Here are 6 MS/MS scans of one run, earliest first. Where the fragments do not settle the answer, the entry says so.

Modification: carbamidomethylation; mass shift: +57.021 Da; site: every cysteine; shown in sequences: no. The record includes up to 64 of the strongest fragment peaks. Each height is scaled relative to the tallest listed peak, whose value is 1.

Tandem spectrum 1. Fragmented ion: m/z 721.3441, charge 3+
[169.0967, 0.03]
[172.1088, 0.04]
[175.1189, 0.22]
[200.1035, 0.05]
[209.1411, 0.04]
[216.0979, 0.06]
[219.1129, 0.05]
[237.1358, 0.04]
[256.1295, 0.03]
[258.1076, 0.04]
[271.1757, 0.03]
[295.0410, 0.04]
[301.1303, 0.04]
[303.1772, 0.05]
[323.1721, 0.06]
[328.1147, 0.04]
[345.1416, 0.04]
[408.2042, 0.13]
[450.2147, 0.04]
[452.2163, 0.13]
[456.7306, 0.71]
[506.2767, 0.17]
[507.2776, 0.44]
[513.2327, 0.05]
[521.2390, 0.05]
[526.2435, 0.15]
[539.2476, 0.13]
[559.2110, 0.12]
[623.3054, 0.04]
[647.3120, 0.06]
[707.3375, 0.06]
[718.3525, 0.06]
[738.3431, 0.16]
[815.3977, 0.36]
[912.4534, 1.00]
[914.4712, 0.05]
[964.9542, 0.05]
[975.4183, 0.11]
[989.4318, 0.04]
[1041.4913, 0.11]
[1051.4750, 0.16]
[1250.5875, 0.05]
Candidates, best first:
- QAPPQESPASQEPPASQEQR [90%]
Formula: C89H140N28O35
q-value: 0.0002
From protein: Flagellar motor switch protein FliM (MXAN_2445, Q1D9K8)
Location: 29-48
Identified fragments: int AP 169.0967 | a2 172.1088 | y1 175.1189 | b2 200.1035 | int SQ 216.0979 | int SPA 256.1295 | int QE 258.1076 | y2 303.1772 | int PPQ 323.1721 | int QES 345.1416 | y7^2 408.2042 | int PPQE 452.2163 | y8^2 456.7306 | int PASQE 513.2327 | int PPQES 539.2476 | y5 647.3120 | y6 718.3525 | b7 738.3431 | y7 815.3977 | y8 912.4534 | y9 1041.4913

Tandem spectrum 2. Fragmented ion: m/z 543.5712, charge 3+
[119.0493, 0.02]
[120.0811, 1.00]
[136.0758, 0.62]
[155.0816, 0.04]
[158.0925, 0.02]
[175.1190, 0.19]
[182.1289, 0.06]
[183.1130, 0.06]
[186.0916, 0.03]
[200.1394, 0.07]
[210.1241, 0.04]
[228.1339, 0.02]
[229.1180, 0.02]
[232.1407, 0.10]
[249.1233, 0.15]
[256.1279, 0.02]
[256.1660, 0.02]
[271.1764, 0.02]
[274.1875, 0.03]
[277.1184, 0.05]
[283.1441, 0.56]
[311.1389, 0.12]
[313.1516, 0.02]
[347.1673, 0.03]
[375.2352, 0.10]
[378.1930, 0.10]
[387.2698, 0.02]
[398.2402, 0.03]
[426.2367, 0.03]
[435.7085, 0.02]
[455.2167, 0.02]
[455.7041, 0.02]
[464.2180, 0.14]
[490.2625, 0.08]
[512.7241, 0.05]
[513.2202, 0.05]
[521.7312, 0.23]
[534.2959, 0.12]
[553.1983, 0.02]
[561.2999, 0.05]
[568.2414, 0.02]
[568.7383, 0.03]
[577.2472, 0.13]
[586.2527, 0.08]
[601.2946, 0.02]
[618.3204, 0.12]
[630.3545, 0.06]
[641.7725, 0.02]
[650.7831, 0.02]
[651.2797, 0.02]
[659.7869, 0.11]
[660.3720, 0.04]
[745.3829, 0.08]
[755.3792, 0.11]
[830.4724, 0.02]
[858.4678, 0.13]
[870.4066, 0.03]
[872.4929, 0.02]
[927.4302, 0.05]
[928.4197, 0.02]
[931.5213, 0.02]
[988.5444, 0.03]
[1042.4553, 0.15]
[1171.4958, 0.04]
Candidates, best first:
- FYFEDGDHQDTVR [99%]
Formula: C72H97N19O25
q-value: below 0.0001
From protein: Tryptophan halogenase (MXAN_1285, Q1DCT1)
Location: 544-556
Identified fragments: imm. F 120.0811 | imm. Y 136.0758 | y1-NH3 158.0925 | y1 175.1190 | int FE-CO 249.1233 | y2 274.1875 | int FE 277.1184 | a2 283.1441 | b2 311.1389 | y3 375.2352 | y6^2 378.1930 | y7^2 435.7085 | y8-H2O^2 455.2167 | y8-NH3^2 455.7041 | y8^2 464.2180 | y4 490.2625 | y9-H2O^2 512.7241 | y9-NH3^2 513.2202 | y9^2 521.7312 | y10-H2O^2 577.2472 | y10^2 586.2527 | y5-NH3 601.2946 | y5 618.3204 | y11-H2O^2 650.7831 | y11-NH3^2 651.2797 | y11^2 659.7869 | y6 755.3792 | y7 870.4066 | y8 927.4302 | y9 1042.4553 | y10 1171.4958

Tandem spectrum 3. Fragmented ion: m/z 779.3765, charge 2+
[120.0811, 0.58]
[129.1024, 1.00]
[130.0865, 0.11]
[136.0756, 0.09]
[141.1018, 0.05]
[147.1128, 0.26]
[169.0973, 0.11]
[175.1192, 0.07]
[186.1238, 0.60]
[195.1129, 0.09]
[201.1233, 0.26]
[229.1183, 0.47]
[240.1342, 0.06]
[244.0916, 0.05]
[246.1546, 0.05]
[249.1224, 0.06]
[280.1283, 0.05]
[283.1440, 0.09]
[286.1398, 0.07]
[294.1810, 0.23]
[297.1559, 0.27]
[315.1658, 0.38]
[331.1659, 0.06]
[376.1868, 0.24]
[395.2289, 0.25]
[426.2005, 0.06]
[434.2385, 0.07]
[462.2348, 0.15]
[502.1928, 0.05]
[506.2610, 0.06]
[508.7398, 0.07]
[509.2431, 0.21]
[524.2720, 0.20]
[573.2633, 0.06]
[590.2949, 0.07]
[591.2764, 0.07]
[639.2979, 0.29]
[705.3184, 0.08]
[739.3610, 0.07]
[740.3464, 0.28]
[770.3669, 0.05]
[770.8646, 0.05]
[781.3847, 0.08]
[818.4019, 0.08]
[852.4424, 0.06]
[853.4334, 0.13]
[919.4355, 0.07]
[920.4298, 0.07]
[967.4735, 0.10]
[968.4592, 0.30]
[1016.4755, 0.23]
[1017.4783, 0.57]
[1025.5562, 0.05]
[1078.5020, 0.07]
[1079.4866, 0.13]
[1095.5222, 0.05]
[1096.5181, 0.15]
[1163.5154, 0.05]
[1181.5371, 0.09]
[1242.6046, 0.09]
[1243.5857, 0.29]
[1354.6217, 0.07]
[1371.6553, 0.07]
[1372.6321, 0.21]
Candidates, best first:
- GKEAHARELGCDSK [35%]
- KGEAHARELGCDSK [25%]
- other [40%]
The order of two neighbouring residues is in doubt.
Identified fragments, taking the likeliest candidate: y1-H2O 129.1024 | y1-NH3 130.0865 | y1 147.1128 | b2-NH3 169.0973 | b2 186.1238 | b3-H2O 297.1559 | b3 315.1658 | y9-H2O^2 509.2431 | p-H2O^2 770.3669 | p-NH3^2 770.8646 | y9-H2O 1017.4783 | y11 1243.5857 | y12-H2O 1354.6217 | y12 1372.6321
Probable second peptide in the scan: GKEFQDITNETFK/2 at m/z 778.88, with y2 294.1810 | y3 395.2289 | b4 462.2348 | y4 524.2720 | b5 590.2949 | b6 705.3184 | y6 739.3610 | b7 818.4019 | y7 852.4424 | y8 967.4735 | y10 1242.6046

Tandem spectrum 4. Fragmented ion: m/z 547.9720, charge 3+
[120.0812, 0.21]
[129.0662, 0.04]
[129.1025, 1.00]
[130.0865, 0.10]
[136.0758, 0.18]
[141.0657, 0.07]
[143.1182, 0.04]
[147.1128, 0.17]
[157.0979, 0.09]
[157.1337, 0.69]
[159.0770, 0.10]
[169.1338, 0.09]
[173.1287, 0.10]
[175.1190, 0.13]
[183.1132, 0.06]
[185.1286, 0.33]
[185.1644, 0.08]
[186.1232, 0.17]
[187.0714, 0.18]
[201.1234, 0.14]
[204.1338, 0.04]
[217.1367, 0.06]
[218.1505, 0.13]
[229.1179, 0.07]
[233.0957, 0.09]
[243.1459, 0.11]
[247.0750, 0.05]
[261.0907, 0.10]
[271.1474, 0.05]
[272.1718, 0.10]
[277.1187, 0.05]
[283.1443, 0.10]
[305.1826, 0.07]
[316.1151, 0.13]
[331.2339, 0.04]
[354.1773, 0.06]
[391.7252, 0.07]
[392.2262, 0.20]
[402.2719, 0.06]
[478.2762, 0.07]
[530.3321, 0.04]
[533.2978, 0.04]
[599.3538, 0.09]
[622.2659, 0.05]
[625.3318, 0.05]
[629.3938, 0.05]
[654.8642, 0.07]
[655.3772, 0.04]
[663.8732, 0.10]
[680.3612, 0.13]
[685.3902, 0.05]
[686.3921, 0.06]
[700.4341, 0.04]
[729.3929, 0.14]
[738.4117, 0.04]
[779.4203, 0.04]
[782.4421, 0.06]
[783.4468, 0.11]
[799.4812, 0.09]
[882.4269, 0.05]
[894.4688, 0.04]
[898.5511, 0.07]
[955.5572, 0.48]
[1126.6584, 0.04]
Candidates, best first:
- ALMEGGKPSAAVQALAK [99%]
Formula: C71H124N20O22S
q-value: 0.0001
From protein: RNA polymerase-associated protein RapA (MXAN_0737, Q1DEC0)
Location: 365-381
Identified fragments: y1-H2O 129.1025 | y1-NH3 130.0865 | y1 147.1128 | a2 157.1337 | b2 185.1286 | y2-NH3 201.1234 | y2 218.1505 | int GGK 243.1459 | y3 331.2339 | y4 402.2719 | y5 530.3321 | y13^2 599.3538 | y6 629.3938 | y14-H2O^2 654.8642 | y14^2 663.8732 | y7 700.4341 | y15^2 729.3929 | y10 955.5572

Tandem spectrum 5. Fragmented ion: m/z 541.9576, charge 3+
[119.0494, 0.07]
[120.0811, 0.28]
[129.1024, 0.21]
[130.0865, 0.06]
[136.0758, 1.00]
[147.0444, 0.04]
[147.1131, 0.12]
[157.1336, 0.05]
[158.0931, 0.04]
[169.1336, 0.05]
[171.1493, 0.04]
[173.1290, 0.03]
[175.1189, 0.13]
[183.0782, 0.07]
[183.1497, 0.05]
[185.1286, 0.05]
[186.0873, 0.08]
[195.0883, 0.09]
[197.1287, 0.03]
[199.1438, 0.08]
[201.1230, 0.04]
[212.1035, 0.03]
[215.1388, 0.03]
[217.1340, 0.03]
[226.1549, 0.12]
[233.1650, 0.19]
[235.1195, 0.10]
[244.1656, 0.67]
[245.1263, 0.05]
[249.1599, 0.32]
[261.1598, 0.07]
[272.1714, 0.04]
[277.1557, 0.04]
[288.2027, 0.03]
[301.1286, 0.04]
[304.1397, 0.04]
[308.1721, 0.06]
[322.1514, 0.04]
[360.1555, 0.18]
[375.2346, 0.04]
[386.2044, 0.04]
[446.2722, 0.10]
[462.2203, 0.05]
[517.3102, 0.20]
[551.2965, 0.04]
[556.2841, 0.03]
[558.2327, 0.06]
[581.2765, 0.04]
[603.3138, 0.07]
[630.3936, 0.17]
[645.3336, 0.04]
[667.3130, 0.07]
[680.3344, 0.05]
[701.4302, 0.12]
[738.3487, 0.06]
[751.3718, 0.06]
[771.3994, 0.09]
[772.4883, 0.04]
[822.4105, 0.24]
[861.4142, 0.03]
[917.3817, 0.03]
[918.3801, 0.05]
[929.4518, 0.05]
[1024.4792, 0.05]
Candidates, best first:
- GHLSSGQANAALAALSR [99%]
Formula: C67H114N24O23
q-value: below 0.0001
From protein: Conserved domain protein (MXAN_5036, Q1D2D2)
Location: 44-60
Identified fragments: y1-NH3 158.0931 | y1 175.1189 | b2 195.0883 | y2-NH3 245.1263 | b3 308.1721 | y3 375.2346 | y4 446.2722 | b10^2 462.2203 | y5 517.3102 | y6 630.3936 | b7 667.3130 | y7 701.4302 | b8 738.3487

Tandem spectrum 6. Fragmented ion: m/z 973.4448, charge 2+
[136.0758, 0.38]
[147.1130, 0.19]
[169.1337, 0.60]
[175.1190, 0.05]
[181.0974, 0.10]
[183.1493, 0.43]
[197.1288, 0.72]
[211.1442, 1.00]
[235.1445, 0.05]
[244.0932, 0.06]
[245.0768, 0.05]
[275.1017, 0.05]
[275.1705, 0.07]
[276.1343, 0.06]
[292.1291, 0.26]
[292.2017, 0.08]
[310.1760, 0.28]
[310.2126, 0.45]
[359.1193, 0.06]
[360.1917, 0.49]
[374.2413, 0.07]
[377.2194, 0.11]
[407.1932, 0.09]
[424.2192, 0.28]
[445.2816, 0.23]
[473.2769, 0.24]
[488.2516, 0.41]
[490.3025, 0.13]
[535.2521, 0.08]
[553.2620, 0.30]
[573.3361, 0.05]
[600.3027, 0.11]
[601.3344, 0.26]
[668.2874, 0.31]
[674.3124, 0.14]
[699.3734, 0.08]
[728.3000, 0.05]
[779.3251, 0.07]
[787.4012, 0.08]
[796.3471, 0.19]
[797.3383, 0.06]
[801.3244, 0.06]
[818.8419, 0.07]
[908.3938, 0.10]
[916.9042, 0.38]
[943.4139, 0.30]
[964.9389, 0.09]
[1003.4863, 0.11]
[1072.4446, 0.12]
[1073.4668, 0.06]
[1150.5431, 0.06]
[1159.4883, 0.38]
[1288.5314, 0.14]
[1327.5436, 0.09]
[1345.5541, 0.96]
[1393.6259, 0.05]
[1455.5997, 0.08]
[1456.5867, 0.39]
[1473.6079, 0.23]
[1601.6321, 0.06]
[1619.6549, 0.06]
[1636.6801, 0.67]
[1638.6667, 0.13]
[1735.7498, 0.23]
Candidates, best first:
- IPVYQGESEFQDENYK [99%]
Formula: C87H124N20O31
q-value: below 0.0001
From protein: DnaK family protein (MXAN_7025, Q1CWT5)
Location: 437-452
Identified fragments: imm. Y 136.0758 | y1 147.1130 | int PV-CO 169.1337 | a2 183.1493 | int PV 197.1288 | b2 211.1442 | int QD 244.0932 | int DE 245.0768 | int FQ 276.1343 | int YQ 292.1291 | b3-H2O 292.2017 | y2 310.1760 | b3 310.2126 | int DEN 359.1193 | int PVY 360.1917 | y3-NH3 407.1932 | y3 424.2192 | a4 445.2816 | b4 473.2769 | int PVYQ 488.2516 | y4-H2O 535.2521 | y4 553.2620 | a5 573.3361 | b5 601.3344 | y5 668.2874 | int PVYQGE 674.3124 | y12-H2O^2 728.3000 | y6-NH3 779.3251 | b7 787.4012 | y6 796.3471 | y13^2 818.8419 | y15-NH3^2 908.3938 | y15^2 916.9042 | y7 943.4139 | p-NH3^2 964.9389 | b10 1150.5431 | y9 1159.4883 | y10 1288.5314 | y11-H2O 1327.5436 | y11 1345.5541 | b12 1393.6259 | y12-H2O 1455.5997 | y12-NH3 1456.5867 | y12 1473.6079 | y14 1735.7498

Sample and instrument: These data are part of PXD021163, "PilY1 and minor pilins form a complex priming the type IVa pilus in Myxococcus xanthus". Derived from Myxococcus xanthus DK 1622. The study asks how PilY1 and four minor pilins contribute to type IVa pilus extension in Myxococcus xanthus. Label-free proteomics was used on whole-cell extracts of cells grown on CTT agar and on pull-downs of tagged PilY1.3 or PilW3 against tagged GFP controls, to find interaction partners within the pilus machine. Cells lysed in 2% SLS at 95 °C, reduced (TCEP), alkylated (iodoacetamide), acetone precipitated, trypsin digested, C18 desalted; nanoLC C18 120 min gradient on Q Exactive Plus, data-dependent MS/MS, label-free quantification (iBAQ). The sample: strain: DK1622 derivative. Proteins were digested with trypsin.